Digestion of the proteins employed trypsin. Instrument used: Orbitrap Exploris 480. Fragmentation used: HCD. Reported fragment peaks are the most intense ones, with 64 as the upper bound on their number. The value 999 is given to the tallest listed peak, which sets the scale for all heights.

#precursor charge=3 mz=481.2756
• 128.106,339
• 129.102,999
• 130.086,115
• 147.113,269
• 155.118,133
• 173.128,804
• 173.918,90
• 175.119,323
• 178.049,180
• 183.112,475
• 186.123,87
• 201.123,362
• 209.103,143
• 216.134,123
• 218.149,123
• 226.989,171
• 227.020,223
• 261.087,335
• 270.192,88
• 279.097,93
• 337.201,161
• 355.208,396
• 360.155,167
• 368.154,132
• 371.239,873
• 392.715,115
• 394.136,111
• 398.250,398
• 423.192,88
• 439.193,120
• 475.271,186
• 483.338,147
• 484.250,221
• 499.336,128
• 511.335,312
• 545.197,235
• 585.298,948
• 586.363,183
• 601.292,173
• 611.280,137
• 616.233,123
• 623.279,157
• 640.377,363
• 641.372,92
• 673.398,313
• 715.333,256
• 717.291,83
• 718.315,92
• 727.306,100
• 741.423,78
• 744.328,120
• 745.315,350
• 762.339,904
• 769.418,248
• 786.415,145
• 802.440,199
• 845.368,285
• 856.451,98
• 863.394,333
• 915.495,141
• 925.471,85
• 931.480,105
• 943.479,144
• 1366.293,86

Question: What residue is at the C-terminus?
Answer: R = arginine.

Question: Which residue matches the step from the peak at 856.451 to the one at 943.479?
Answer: Gap of 87.028 observed, consistent with residue mass 87.032 for serine (S).

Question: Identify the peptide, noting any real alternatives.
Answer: {"RLQIEESSKPVR": 0.99}

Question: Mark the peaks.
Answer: 175.12 y1 | 186.12 y3 2+ | 270.19 b2 | 337.20 y6 2+ | 371.24 y3 | 392.72 y7-H2O 2+ | 398.25 b3 | 475.27 precursor-H2O 3+ | 483.34 a4 | 499.34 y4 | 511.34 b4 | 586.36 y5 | 640.38 b5 | 673.40 y6 | 741.42 a6 | 769.42 b6 | 802.44 y7 | 856.45 b7 | 925.47 b8-H2O | 931.48 y8 | 943.48 b8

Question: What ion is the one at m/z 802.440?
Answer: The signal at m/z 802.440 is annotated y7: the last 7 residues (ESSKPVR), charge 1+.

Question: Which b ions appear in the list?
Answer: b2, b3, b4, b5, b6, b7 and b8.